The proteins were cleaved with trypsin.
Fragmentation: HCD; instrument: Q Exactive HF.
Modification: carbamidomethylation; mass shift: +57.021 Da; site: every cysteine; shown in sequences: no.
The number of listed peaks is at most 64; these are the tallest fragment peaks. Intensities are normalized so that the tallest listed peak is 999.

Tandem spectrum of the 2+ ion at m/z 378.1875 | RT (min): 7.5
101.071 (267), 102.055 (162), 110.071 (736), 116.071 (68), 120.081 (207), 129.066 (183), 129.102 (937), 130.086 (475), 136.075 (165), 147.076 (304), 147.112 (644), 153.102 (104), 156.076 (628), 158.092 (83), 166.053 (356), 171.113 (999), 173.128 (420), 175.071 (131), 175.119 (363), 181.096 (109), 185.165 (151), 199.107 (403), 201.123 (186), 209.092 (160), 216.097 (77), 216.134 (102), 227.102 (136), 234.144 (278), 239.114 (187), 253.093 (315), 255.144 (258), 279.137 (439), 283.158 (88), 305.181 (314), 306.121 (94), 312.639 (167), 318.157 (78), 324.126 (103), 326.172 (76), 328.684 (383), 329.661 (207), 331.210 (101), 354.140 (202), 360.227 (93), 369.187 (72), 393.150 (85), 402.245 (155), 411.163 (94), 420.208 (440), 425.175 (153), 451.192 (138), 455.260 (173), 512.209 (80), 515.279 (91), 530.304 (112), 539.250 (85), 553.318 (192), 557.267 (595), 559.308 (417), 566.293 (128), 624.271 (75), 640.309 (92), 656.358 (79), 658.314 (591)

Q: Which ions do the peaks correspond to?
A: 102.055 -> imm. E, 110.071 -> imm. H, 129.102 -> y1-H2O, 130.086 -> y1-NH3, 147.112 -> y1, 216.134 -> y2-H2O, 234.144 -> y2, 239.114 -> a2, 305.181 -> y3, 354.140 -> b3, 451.192 -> b4

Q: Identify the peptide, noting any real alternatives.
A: HESPASK - 0.95